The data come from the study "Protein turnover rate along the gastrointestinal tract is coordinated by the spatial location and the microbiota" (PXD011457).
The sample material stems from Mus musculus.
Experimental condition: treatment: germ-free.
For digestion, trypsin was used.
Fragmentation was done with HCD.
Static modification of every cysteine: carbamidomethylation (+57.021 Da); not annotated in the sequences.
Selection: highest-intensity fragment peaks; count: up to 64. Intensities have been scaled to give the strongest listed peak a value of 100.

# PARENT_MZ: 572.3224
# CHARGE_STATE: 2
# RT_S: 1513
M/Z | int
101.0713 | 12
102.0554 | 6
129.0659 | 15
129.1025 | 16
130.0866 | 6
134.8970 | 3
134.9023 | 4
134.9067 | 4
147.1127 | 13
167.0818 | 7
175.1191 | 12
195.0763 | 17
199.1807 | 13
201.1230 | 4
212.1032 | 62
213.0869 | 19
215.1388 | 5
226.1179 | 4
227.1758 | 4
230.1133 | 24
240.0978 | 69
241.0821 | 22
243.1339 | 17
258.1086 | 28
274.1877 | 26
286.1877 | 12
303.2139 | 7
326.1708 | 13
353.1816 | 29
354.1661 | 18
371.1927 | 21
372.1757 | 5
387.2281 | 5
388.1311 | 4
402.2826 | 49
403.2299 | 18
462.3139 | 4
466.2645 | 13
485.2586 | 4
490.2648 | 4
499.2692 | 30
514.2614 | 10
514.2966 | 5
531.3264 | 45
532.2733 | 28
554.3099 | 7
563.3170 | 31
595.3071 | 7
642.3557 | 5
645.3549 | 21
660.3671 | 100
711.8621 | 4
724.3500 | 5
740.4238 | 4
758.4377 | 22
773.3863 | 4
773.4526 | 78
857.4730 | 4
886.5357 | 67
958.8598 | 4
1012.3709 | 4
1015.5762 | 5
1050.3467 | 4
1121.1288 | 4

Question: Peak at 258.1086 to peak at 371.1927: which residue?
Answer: Difference 113.0841, in line with leucine or isoleucine (L/I) (residue mass 113.0841).

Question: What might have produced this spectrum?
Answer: QELLEEVRK 99%

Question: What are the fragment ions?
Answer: 660.3671 [y5]; 773.4526 [y6]; 240.0978 [b2-H2O]; 886.5357 [y7]; 402.2826 [y3]; 531.3264 [y4]; 563.3170 [parent-H2O++]; 499.2692 [b8++]; 353.1816 [b3-H2O]; 258.1086 [b2]; 230.1133 [a2]; 241.0821 [b2-NH3]; 371.1927 [b3]; 354.1661 [b3-NH3]; 243.1339 [internal EL]; 129.1025 [y1-H2O]; 466.2645 [b4-H2O]; 199.1807 [internal LL-CO]; 147.1127 [y1]; 286.1877 [y2-NH3]; 101.0713 [a1]; 514.2614 [internal EEVR]; 303.2139 [y2]; 595.3071 [b5-H2O]; 102.0554 [immonium E]; 130.0866 [y1-NH3]; 724.3500 [b6-H2O]; 514.2966 [y4-NH3]; 215.1388 [internal EL-CO]; 1015.5762 [y8]; 642.3557 [y5-H2O]; 387.2281 [y6++]; 372.1757 [internal LEE]; 485.2586 [internal ELLE]; 227.1758 [internal LL]; 490.2648 [b8-H2O++]